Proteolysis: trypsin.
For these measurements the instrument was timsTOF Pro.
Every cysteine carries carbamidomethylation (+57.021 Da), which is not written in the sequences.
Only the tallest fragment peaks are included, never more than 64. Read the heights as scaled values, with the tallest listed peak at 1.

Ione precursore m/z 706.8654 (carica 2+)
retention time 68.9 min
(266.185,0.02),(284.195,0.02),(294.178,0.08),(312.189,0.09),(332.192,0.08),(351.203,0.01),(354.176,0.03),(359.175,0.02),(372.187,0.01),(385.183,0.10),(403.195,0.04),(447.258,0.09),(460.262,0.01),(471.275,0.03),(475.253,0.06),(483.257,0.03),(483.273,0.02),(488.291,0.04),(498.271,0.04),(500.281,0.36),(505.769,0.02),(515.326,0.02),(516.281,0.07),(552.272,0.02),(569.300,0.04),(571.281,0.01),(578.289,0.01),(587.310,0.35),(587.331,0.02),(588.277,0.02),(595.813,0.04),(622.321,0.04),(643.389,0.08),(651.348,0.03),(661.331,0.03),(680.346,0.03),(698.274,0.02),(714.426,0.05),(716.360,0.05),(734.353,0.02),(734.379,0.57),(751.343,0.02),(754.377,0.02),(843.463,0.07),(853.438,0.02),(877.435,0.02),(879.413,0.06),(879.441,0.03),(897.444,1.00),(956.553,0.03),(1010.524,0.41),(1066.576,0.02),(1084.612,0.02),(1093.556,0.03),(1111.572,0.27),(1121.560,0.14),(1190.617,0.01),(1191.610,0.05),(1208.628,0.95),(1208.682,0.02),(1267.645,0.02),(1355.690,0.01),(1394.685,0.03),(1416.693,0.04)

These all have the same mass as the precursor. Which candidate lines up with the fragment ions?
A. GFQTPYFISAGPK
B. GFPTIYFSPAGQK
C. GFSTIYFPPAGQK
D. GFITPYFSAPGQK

GFPTIYFSPAGQK (B). Matched b and y fragment ions: 2 for A, 12 for B, 4 for C and 8 for D.

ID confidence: 99%
Fragment matches: 332.192: y3, 500.281: y5, 587.310: y6, 734.379: y7, 897.444: y8, 1010.524: y9, 505.769: y9 2+, 1111.572: y10, 1208.628: y11, 1355.690: y12, 403.195: b4, 516.281: b5, 483.257: y5-NH3, 569.300: y6-H2O, 879.441: y8-H2O, 1093.556: y10-H2O, 1190.617: y11-H2O, 1191.610: y11-NH3, 595.813: y11-H2O 2+, 385.183: b4-H2O, 498.271: b5-H2O, 661.331: b6-H2O, 294.178: int. PTI-H2O, 312.189: int. PTI, 354.176: int. PAGQ, 475.253: int. PTIY, 622.321: int. PTIYF